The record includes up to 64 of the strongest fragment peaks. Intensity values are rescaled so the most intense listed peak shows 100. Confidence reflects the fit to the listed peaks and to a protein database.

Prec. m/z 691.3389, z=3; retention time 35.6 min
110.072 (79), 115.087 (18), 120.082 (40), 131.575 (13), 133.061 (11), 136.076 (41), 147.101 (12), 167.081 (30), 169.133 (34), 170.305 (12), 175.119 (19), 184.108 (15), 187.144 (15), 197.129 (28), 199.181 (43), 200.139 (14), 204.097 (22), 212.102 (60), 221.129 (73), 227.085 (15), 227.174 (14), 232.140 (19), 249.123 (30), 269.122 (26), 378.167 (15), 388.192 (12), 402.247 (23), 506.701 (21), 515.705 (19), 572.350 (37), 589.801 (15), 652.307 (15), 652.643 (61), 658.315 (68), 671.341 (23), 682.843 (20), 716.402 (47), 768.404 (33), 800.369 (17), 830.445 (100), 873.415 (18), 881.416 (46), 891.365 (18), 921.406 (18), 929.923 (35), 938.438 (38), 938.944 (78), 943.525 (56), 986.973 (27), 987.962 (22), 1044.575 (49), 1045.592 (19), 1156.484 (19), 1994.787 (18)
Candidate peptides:
1. VPNGSEFC[+57.0215]HTLNGSGLAVGR [almost certain, 99%]
Molecular formula: C87H138N28O29S | Bonds covered: 13 of 19 | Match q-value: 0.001 | Measured neutral mass: 2070.995 Da | Order taken from the database: G4-F7, G13-S14, G15-L16, A17-V18
Annotated peaks:
- imm(H), 110.072
- imm(F), 120.082
- a2+, 169.133
- y1+, 175.119
- internal-PN-CO, 184.108
- b2+, 197.129
- internal-PN, 212.102
- y2+, 232.140
- internal-PNG, 269.122
- y4+, 402.247
- y6+, 572.350
- y19+++, 658.315
- y13++, 671.341
- y8+, 716.402
- y9+, 830.445
- y17++, 881.416
- b8+, 891.365
- y18-NH3++, 929.923
- y18++, 938.438
- y18++ isotope, 938.944
- y10+, 943.525
- y19++, 986.973
- y11+, 1044.575

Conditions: Proteins were cut into peptides with trypsin. MS2 spectra: HCD, acquired on Q Exactive HF.